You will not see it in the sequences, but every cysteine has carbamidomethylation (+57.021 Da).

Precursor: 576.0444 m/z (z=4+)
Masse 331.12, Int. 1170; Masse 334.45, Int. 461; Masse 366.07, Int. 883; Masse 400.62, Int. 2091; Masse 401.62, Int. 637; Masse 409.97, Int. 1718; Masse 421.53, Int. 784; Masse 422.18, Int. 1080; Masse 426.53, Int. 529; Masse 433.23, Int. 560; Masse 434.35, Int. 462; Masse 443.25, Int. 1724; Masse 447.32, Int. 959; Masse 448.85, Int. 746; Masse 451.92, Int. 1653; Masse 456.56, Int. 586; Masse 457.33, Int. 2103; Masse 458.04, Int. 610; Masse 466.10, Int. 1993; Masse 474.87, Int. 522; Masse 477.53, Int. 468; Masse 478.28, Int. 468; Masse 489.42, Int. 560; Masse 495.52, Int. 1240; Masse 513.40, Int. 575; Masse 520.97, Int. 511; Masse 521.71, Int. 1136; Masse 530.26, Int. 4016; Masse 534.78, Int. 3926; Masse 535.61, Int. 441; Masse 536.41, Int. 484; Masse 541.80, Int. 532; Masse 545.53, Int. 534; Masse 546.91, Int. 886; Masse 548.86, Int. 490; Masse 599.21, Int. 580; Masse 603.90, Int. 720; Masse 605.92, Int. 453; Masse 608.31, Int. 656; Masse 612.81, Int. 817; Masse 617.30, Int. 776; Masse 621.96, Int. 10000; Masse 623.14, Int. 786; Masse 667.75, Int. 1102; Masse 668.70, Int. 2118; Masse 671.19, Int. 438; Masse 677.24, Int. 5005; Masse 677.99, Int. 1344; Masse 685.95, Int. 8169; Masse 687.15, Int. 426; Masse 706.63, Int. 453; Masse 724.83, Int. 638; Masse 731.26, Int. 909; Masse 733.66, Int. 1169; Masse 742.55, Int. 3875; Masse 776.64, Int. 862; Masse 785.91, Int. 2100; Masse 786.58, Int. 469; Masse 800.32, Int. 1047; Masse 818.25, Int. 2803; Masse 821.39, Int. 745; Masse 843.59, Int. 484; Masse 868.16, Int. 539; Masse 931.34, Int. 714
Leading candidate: IRENM(+15.99)ASLQSSPQHQE(+14.02)LFR [80%] or something unlisted [20%]
Neutral mass: 2300.148 Da
Fragment ions:
y10²⁺	621.96
y11²⁺	685.95
b9²⁺	530.26
y8²⁺	534.78
y12²⁺	742.55
b7	818.25
y13²⁺	785.91
b7²⁺	409.97
y12³⁺	495.52
y6²⁺	422.18
b7-H2O	800.32
b6	731.26
y10-H2O²⁺	612.81
y14²⁺	821.39
b8	931.34
b4	513.40
y6	843.59

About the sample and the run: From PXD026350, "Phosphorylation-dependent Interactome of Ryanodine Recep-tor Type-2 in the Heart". This sample is of Mus musculus origin. Experimental condition: material: heart ventricle lysate. Proteolytic enzyme: trypsin. Instrument: LTQ Orbitrap Discovery, CID. Low-resolution MS/MS; allow 0.5 m/z on fragment masses.